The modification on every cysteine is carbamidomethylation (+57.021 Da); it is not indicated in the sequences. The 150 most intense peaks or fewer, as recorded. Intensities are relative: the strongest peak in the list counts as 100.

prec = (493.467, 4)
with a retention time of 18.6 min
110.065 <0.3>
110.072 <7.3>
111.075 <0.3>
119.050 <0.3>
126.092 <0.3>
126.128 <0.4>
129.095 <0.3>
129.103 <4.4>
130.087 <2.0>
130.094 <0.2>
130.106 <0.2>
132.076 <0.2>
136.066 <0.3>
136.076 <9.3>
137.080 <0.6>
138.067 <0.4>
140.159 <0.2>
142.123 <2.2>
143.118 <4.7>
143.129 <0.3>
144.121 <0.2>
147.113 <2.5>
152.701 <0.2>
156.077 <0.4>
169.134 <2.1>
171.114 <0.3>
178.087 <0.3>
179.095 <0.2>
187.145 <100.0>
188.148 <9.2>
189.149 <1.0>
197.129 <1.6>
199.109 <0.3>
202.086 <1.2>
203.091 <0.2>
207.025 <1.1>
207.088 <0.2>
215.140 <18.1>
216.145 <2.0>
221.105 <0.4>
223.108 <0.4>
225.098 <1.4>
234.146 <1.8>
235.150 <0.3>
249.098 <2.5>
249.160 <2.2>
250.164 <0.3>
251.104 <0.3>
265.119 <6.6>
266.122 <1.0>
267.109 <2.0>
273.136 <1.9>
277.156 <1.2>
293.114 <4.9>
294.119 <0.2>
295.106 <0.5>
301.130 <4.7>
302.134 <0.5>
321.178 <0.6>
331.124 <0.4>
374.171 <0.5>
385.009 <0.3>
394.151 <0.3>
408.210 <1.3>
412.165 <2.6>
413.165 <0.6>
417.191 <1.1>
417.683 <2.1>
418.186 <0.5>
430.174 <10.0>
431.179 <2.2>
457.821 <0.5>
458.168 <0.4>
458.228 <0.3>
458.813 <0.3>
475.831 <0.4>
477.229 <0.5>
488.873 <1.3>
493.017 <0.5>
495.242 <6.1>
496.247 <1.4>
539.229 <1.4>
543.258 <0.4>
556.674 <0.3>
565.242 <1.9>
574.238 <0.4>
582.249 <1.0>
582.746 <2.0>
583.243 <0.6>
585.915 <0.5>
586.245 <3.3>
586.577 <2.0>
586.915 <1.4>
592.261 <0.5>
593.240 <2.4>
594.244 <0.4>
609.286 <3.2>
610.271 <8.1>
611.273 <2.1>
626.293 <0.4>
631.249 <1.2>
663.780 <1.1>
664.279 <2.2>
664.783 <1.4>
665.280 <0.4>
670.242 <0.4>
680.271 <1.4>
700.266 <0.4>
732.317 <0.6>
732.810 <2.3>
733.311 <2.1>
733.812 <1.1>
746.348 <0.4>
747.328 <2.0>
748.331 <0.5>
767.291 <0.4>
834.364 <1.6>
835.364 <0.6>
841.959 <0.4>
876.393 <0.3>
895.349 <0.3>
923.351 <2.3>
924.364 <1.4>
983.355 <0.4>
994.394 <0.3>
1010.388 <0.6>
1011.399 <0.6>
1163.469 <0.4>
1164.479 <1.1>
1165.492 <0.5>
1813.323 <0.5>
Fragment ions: Imm-H (110.072), Imm-H isotope (111.075), y1-H2O (129.103), y1-NH3 (130.087), y1-H2O isotope (130.106), Imm-Y (136.076), Imm-Y isotope (137.080), y1 (147.113), a2 (187.145), a2 isotope (188.148), b2-H2O (197.129), int(SH-H2O) (207.088), b2 (215.140), b2 isotope (216.145), int(YS-CO) (223.108), int(SH) (225.098), y2 (234.146), y2 isotope (235.150), int(EH-H2O) (249.098), int(LY-CO) (249.160), int(LY-CO) isotope (250.164), int(YS) (251.104), int(YE-CO) (265.119), int(YE-CO) isotope (266.122), int(EH) (267.109), int(HY-CO) (273.136), int(LY) (277.156), int(YE) (293.114), int(YE) isotope (294.119), int(HY) (301.130), int(HY) isotope (302.134), y3 (321.178), int(SGGE) (331.124), y7(2+) (374.171), y4 (408.210), int(YEH-H2O) (412.165), int(YEH-H2O) isotope (413.165), y8(2+) (417.683), y8(2+) isotope (418.186), int(YEH) (430.174), int(YEH) isotope (431.179), y5-H2O (477.229), y14(3+) (488.873), y5 (495.242), y5 isotope (496.247), y11(2+) (539.229), int(LYEH) (543.258), y12-NH3(2+) (574.238), y12(2+) (582.746), y12(2+) isotope (583.243), y16(3+) (586.245), y16(3+) isotope (586.577), y16(3+) 2nd isotope (586.915), y6-H2O (592.261), y6-NH3 (593.240), y6-NH3 isotope (594.244), y6 (610.271), y6 isotope (611.273), b5-H2O (626.293), y13(2+) (664.279), y13(2+) isotope (664.783), y13(2+) 2nd isotope (665.280), y14(2+) (732.810), y14(2+) isotope (733.311), y14(2+) 2nd isotope (733.812), y7 (747.328), y7 isotope (748.331), y8 (834.364), y8 isotope (835.364), b7-H2O (876.393), y12 (1164.479), y12 isotope (1165.492)
Assignment: TLYEHYSGGESHN[Deamidated]SSSSK
Match confidence: 99%
Modifications: deamidation on N13 | Formula: C82H119N23O34 | Calculated mass: 1969.8290 Da | Intensity explained: 86% | Bonds covered: 13 of 17 | Protein: Dual specificity protein kinase TTK (TTK, P33981) | Residues: 831-848 | Species: Homo sapiens | Precursor neutral mass: 1969.839 Da | Order not fixed by the main ion series: T1-L2, Y3-E4, G8-E10

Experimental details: The biological material was derived from Homo sapiens. Proteins were proteolysed with trypsin. Tandem mass spectra were obtained by HCD.